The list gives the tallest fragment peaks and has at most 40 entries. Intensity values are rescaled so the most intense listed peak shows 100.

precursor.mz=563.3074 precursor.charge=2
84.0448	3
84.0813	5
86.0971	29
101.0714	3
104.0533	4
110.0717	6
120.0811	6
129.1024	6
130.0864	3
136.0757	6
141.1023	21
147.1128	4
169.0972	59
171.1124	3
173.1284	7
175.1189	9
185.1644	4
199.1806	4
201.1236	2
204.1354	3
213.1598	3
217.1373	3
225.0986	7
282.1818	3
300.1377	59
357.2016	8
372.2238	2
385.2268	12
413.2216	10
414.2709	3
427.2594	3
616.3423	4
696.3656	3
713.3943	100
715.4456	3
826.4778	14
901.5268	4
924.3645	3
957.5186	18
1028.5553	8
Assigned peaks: y1+ (175.1189), y6+ (616.3423), y7+ (713.3943), y7++ (357.2016), y8+ (826.4778), y9+ (957.5186), y10+ (1028.5553), b2+ (169.0972), b3+ (300.1377), b4+ (413.2216), y7-NH3+ (696.3656), a2+ (141.1023), a4+ (385.2268), VA internal (171.1124), LPA internal (282.1818), E-H2O immonium (84.0448), L/I immonium (86.0971), M immonium (104.0533)
Ranked matches: {"PAMLPAAEVAR": "confident"}
Molecular formula: C49H84N14O14S | Monoisotopic mass: 1124.6012 Da | Observed mass: 1124.600 Da | Residues the ladder does not order: A6-A10

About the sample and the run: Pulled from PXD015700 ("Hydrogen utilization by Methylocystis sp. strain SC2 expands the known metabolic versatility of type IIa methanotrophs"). Source organism: Methylocystis hydrogenophila. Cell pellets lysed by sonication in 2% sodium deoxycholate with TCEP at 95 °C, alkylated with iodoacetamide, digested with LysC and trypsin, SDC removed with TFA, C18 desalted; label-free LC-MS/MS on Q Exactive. Experimental condition: strain: SC2; material: cells. Proteins were cut into peptides with trypsin. The data come from Q Exactive.